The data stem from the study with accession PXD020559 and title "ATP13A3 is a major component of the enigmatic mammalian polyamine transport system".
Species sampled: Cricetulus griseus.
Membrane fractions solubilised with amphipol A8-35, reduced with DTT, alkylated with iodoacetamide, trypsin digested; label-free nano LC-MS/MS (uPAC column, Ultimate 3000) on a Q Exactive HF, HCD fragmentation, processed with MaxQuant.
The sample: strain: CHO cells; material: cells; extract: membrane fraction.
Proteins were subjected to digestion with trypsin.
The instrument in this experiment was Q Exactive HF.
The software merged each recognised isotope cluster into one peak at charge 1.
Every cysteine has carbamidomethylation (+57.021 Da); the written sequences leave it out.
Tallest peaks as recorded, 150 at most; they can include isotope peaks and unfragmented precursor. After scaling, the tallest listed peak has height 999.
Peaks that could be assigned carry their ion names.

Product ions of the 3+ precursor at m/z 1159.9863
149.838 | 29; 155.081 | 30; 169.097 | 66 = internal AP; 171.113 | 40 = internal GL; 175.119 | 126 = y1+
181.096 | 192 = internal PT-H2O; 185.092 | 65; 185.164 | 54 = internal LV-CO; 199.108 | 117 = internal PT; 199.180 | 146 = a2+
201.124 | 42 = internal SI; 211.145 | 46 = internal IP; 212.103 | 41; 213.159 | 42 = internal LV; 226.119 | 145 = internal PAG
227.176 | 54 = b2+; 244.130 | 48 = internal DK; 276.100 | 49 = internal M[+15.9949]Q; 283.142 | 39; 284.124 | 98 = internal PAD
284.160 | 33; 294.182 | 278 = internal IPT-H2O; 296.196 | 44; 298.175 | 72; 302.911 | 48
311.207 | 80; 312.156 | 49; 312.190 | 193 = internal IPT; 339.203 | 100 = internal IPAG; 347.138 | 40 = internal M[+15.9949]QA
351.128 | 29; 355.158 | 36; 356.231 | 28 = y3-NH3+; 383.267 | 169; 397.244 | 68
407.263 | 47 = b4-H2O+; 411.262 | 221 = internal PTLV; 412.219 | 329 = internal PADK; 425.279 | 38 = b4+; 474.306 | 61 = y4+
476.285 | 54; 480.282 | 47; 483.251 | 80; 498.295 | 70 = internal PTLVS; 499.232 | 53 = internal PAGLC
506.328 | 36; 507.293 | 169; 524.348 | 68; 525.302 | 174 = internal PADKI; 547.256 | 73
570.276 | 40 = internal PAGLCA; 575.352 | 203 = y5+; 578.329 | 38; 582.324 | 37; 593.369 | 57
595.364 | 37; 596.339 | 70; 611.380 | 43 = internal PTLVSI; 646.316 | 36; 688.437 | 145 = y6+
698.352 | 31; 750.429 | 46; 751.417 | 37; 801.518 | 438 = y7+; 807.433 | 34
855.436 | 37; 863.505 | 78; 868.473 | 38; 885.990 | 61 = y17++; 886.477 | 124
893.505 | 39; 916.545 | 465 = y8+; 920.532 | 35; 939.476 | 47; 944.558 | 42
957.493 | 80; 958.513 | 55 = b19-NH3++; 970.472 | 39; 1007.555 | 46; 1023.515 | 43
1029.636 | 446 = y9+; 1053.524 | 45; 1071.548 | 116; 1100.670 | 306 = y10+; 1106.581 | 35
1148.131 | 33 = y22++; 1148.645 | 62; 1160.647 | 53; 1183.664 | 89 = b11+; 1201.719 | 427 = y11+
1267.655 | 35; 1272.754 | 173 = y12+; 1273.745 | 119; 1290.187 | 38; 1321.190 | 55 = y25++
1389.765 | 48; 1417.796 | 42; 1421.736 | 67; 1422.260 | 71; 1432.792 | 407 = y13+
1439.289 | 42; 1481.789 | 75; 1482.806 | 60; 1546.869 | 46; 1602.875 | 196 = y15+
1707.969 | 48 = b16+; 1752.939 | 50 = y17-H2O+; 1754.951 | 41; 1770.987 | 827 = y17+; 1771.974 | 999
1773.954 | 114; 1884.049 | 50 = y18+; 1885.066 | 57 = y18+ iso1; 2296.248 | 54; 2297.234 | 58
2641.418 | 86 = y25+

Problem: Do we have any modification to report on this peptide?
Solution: Yes, this peptide has oxidation on M9.

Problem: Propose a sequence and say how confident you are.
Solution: LIPTLVSIM[+15.9949]QAPADKIPAGLCATAIDILTTVVR
Probability correct: 95%
Alternatives: none in contention

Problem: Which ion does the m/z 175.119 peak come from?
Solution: That's y1+ at m/z 175.119, in other words the last residue (R), charge 1+.

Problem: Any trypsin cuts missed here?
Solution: n = 1; after K15.

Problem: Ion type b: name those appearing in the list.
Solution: b2, b4, b11 and b16.